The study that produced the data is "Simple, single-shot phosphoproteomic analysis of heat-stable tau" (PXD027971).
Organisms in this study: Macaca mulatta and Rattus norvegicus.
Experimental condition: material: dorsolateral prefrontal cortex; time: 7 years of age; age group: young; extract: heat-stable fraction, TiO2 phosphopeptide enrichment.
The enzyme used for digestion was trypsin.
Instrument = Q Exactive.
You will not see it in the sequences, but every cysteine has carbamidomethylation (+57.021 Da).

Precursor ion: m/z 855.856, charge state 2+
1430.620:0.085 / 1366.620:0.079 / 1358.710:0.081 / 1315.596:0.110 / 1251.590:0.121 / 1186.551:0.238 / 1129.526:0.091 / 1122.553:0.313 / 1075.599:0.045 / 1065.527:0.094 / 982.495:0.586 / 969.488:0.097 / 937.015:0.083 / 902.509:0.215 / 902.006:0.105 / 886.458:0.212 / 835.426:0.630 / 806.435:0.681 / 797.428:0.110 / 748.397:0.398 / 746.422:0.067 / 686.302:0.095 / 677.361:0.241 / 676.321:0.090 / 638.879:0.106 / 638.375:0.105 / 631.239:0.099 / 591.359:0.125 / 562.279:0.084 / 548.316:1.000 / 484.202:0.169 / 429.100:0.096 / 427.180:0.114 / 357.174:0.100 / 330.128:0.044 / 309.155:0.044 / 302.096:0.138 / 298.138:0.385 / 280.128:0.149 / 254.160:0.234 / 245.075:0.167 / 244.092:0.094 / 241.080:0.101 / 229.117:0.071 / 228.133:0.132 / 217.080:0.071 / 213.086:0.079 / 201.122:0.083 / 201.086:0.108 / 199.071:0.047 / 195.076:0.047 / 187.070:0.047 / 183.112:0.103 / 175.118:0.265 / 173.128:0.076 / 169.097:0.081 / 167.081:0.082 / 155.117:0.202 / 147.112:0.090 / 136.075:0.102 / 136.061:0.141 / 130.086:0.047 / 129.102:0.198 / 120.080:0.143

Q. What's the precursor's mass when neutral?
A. 1709.697 Da, from (m/z − 1.00728) × 2.

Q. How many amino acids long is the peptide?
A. It contains 14 residues.

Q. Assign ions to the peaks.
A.
m/z 175.118: y(1) +R
m/z 548.316: y(4) +PYL
m/z 677.361: y(5) +E
m/z 748.397: y(6) +A
m/z 835.426: y(7) +S
m/z 982.495: y(8) +F
m/z 1129.526: y(9) +M(ox)
m/z 1186.551: y(10) +G
m/z 1315.596: y(11) +E
m/z 1430.620: y(12) +D
m/z 1065.527: y(9)-CH4SO
m/z 1122.553: y(10)-CH4SO
m/z 1251.590: y(11)-CH4SO
m/z 1366.620: y(12)-CH4SO
m/z 183.112: b(2)-H3PO4
m/z 298.138: b(3)-H3PO4
m/z 427.180: b(4)-H3PO4
m/z 484.202: b(5)-H3PO4
m/z 631.239: b(6)-H3PO4
m/z 187.070: internal EG
m/z 201.086: internal AE
m/z 201.122: internal ID-CO
m/z 217.080: internal DE-CO
m/z 229.117: internal ID
m/z 245.075: internal DE
m/z 302.096: internal DEG
m/z 120.080: imm(F)
m/z 136.075: imm(Y)

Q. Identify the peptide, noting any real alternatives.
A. S(ph)IDEGM(ox)FSAEPYLR
Probability correct: 0.99

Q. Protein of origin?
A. SH3 and multiple ankyrin repeat domains protein 1 (Shank1, Q9WV48, Rattus norvegicus), residues 1291 to 1304 (shared; other genes: 1).

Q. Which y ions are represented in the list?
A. y1, y4, y5, y6, y7, y8, y9, y10, y11 and y12.

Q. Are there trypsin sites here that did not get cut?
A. The peptide contains none.